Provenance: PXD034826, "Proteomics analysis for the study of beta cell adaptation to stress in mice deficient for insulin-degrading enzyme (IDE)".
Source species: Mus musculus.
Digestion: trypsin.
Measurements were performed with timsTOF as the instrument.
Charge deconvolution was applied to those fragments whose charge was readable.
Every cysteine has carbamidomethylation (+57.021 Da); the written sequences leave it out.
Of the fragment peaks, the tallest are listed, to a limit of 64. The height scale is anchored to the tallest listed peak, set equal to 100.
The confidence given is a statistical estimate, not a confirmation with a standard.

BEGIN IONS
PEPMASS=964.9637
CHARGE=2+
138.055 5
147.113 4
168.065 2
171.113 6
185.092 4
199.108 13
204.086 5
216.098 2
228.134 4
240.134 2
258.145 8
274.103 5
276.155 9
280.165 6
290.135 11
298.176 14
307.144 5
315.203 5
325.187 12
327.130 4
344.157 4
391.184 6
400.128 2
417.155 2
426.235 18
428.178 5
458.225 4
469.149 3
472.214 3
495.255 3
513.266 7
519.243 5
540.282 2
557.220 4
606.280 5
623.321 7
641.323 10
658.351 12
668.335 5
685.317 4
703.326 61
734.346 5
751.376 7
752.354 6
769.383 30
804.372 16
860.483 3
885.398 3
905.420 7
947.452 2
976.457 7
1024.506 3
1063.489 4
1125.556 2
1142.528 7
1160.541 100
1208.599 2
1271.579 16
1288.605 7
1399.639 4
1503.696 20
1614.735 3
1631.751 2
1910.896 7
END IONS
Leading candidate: TPVQSQQPSATTPSGADEK
How sure: 0.99
Modifications: none | Calculated monoisotopic mass: 1927.9123 Da | Explained intensity: 84% | Bonds covered: 15 of 18 | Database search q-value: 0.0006 | Taxon: Mus musculus | Observed mass: 1927.913 Da
Peak assignments: 147.113 (y1); 276.155 (y2); 391.184 (y3); 519.243 (y5); 703.326 (y7); 804.372 (y8); 905.420 (y9); 976.457 (y10); 1063.489 (y11); 1160.541 (y12); 1288.605 (y13); 1503.696 (y15); 752.354 (y15 2+); 1631.751 (y16); 199.108 (b2); 298.176 (b3); 426.235 (b4); 513.266 (b5); 641.323 (b6); 769.383 (b7); 1024.506 (b10); 1125.556 (b11); 258.145 (y2-H2O); 685.317 (y7-H2O); 1142.528 (y12-H2O); 1271.579 (y13-NH3); 1399.639 (y14-NH3); 1614.735 (y16-NH3); 280.165 (b3-H2O); 495.255 (b5-H2O); 623.321 (b6-H2O); 751.376 (b7-H2O); 1208.599 (b12-H2O); 171.113 (a2); 185.092 (int PS); 216.098 (int QS); 228.134 (int VQ); 325.187 (int PVQ); 344.157 (int QSQ); 428.178 (int PSGAD); 458.225 (int PSATT); 472.214 (int QSQQ); 557.220 (int PSGADE); 668.335 (int PVQSQQ)